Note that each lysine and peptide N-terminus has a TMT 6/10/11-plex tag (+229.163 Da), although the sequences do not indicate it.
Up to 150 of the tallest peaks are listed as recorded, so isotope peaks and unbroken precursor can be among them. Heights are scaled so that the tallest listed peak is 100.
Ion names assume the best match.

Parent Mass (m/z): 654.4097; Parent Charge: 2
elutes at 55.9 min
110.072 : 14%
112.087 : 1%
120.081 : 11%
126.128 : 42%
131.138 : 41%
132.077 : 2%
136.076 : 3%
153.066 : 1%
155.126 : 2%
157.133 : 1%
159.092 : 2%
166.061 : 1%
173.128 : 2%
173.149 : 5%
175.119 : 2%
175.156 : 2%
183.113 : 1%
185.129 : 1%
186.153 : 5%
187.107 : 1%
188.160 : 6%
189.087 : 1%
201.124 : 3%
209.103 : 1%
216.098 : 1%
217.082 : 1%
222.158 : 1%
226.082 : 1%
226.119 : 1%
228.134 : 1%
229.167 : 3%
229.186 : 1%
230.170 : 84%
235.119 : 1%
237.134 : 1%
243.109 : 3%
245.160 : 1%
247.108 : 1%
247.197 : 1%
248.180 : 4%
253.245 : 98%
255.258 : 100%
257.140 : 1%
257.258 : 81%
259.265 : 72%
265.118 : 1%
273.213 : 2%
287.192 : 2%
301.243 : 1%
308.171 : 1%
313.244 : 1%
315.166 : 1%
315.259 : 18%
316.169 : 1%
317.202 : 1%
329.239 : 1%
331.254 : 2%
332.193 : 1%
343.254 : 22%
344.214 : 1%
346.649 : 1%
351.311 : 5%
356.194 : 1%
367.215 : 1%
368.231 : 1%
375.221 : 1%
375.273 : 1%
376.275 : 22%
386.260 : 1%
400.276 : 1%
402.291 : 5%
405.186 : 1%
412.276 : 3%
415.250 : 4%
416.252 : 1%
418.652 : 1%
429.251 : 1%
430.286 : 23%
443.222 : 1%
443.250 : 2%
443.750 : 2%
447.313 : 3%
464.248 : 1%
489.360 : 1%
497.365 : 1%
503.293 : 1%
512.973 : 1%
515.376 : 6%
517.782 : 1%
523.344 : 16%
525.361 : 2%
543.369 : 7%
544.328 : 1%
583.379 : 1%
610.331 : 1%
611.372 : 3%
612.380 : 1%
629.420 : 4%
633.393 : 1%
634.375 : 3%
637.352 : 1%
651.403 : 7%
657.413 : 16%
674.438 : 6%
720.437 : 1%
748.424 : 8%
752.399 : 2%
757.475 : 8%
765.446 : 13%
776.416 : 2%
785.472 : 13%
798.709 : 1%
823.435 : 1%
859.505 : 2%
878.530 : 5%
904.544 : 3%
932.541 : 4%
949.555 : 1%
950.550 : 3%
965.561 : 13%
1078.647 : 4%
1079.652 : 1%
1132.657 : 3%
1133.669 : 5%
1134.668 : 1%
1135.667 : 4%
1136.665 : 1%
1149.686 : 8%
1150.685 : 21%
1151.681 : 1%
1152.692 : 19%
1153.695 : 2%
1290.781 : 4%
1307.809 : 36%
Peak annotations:
- 376.275: y1
- 523.344: y2
- 651.403: y3
- 765.446: y4
- 878.530: y5
- 965.561: y6
- 343.254: b1
- 430.286: b2
- 543.369: b3
- 657.413: b4
- 785.472: b5
- 932.541: b6
- 633.393: y3-H2O
- 634.375: y3-NH3
- 748.424: y4-NH3
- 412.276: b2-H2O
- 525.361: b3-H2O
- 315.259: a1
- 402.291: a2
- 515.376: a3
- 629.420: a4
- 757.475: a5
- 904.544: a6
- 1307.809: prec
- 315.166: int SLN
- 356.194: int LNQ
- 443.222: int SLNQ
- 120.081: imm F
- 230.170: intact tag
- 126.128: tag reporter
- 131.138: tag reporter
- 316.169: int SLN M+1
Possible peptides:
- LSLNQFK, probability 99%
Modifications: only the fixed ones; Formula: C55[13C]8H104N12[15N]2O15; Error: +2.6 ppm; Share of listed intensity explained: 44%; Cleavages seen: 6 of 6; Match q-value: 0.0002; Species: Pisum sativum; Order not shown by the fragments: none

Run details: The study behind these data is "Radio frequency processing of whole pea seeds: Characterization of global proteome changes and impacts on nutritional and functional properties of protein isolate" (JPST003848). The sample was obtained from Lathyrus oleraceus subsp. oleraceus. Cleaved with trypsin. Note that the instrument was Q Exactive.